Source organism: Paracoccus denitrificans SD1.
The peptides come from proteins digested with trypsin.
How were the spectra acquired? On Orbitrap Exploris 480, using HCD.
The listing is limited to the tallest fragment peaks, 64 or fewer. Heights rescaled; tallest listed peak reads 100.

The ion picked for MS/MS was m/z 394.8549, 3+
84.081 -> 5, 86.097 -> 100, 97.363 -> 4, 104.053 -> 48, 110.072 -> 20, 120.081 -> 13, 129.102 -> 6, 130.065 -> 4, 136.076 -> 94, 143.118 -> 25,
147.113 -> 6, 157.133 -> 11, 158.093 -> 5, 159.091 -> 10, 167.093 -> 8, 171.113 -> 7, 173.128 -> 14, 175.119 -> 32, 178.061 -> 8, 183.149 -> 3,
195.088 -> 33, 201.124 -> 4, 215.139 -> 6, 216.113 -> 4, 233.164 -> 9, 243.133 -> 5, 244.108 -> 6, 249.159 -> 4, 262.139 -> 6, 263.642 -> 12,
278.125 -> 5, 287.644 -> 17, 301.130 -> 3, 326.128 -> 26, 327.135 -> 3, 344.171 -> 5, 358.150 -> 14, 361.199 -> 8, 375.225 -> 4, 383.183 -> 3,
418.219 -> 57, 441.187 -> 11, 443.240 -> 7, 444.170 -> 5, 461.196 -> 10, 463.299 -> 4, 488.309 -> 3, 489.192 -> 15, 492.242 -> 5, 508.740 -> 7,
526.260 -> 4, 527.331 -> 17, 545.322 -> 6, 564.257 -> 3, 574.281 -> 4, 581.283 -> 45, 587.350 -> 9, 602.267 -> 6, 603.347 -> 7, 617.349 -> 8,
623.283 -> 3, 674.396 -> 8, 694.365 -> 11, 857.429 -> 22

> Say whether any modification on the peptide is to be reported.
No modification to report.

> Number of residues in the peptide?
Length: 9 residues.

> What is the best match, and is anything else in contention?
1. MGHYIYGWR (very strong)

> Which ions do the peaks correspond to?
86.097 (imm L/I); 104.053 (imm M); 110.072 (imm H); 136.076 (imm Y); 158.093 (y1-NH3); 159.091 (imm W); 167.093 (int GH-CO); 175.119 (y1); 195.088 (int GH); 216.113 (int GW-CO); 244.108 (int GW); 301.130 (int HY); 326.128 (b3); 344.171 (y2-NH3); 358.150 (int GHY); 361.199 (y2); 418.219 (y3); 461.196 (a4); 489.192 (b4); 526.260 (y8 2+); 564.257 (y4-NH3); 581.283 (y4); 694.365 (y5); 857.429 (y6)

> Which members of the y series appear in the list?
y1, y2, y3, y4, y5, y6 and y8.